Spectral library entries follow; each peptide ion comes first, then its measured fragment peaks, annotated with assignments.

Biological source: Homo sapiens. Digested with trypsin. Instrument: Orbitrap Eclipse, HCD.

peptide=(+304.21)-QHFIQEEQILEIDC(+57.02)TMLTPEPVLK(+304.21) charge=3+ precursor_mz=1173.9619
120.08:9 (immonium F)
138.05:18
169.13:11 (int. PV-CO)
181.61:40
197.13:13 (int. PV)
199.11:8 (int. TP)
227.10:11 (int. PE)
230.17:8
285.67:12 (b(2)^2)
305.21:10 (whole tag)
359.20:18 (b(3)^2)
387.15:11 (int. QEE)
415.75:11 (b(4)^2)
433.27:24 (b(1))
451.32:53 (y(1))
479.77:24 (b(5)^2)
542.34:8 (a(2))
544.30:29 (b(6)^2)
564.40:39 (y(2))
570.33:37 (b(2))
608.82:42 (b(7)^2)
617.33:29
658.85:9
664.34:9 (b(8)-NH3^2)
672.85:100 (b(8)^2)
689.40:12 (a(3))
717.40:38 (b(3))
729.39:35 (b(9)^2)
760.52:59 (y(4))
785.93:8 (b(10)^2)
786.43:9 (b(10)^2+i)
830.48:36 (b(4))
850.45:9 (b(11)^2)
850.95:12 (b(11)^2+i)
958.54:15 (b(5))
986.62:33 (y(6))
1087.58:8 (b(6))
1087.67:10 (y(7))
1216.62:13 (b(7))
1344.68:14 (b(8))
Est. probability: 99%

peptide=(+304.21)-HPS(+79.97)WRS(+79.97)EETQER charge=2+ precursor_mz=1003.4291
175.12:8 (y(1))
181.62:3
305.21:6 (whole tag)
414.28:16 (a(1))
442.27:27 (b(1))
533.27:6 (y(4))
608.35:2 (b(3)-H3PO4)
644.30:2 (y(5)-H2O)
650.29:4
662.31:3 (y(5))
684.82:11
693.82:5
773.34:3 (y(6)-H2O)
791.35:3 (y(6))
818.39:2
827.40:4
860.37:7 (y(7)-H3PO4)
875.43:5
883.44:4
884.44:11
891.45:5
893.44:2
896.44:9
896.93:19
905.45:100
914.45:59
923.46:4
950.52:2 (b(5)-H3PO4)
954.44:6 (prec-H3PO4^2)
1212.52:3
1308.59:4
1326.60:7
1351.60:7
1368.62:7
1369.61:4
1386.63:3
1607.75:2
1635.77:2
1653.78:2
1670.81:2
Est. probability: 99%

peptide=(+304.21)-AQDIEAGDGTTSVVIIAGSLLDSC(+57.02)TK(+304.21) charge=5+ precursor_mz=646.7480
199.18:5 (int. II-CO)
201.12:7 (int. SL)
227.17:4 (int. II)
229.12:3 (int. DI)
240.13:8
252.66:4
302.19:4
305.21:5 (whole tag)
310.17:8
311.17:7
329.18:5 (int. IAGS)
352.72:9
366.71:8
376.25:14 (b(1))
414.27:4
424.25:3
431.23:8
442.27:4
451.32:30 (y(1))
504.31:15 (b(2))
552.37:33 (y(2))
603.38:9
618.33:4
619.34:100 (b(3))
650.33:4
673.33:4
698.84:3
707.84:5
712.40:10 (y(3))
732.42:25 (b(4))
749.40:7
750.40:8
799.43:14 (y(4))
805.44:4
861.46:17 (b(5))
896.44:5 (y(5)-H2O)
914.46:17 (y(5))
932.50:6 (b(6))
1027.54:7 (y(6))
1104.55:4 (b(8))
Est. probability: 99%